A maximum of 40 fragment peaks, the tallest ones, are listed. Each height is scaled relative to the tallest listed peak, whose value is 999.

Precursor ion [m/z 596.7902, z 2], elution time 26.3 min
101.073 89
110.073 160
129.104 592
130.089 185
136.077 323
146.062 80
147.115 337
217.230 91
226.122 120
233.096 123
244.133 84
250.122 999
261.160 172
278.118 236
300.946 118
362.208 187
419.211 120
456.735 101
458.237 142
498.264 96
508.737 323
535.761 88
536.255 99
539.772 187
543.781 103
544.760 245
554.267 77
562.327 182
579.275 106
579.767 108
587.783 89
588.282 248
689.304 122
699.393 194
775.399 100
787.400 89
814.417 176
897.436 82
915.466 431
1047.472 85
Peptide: NYTDHSLTNK
Confidence in the match: near certain, 99%
Modifications: none
Elemental formula: C50H77N15O19
Error: +11.6 ppm
Intensity explained: 66%
Bond coverage: 8 of 9
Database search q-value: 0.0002
Protein's organism: Carnobacterium maltaromaticum
Measured neutral mass: 1191.566 Da
Stretches of unproven order: S6-L7
Marked peaks: immonium H (110.07); y1-H2O (129.10); y1-NH3 (130.09); immonium Y (136.08); y1 (147.12); y2-NH3 (244.13); a2 (250.12); y2 (261.16); b2 (278.12); y3 (362.21); y8++ (458.24); y9++ (539.77); y5 (562.33); precursor-H2O++ (587.78); precursor-NH3++ (588.28); y6 (699.39); y7 (814.42); y8 (915.47)

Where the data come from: Sample details: material: bacterial cells; medium: meat simulation medium; time: exponential growth phase. Digest: trypsin. Tandem mass spectra were obtained on Q Exactive HF-X by means of HCD fragmentation.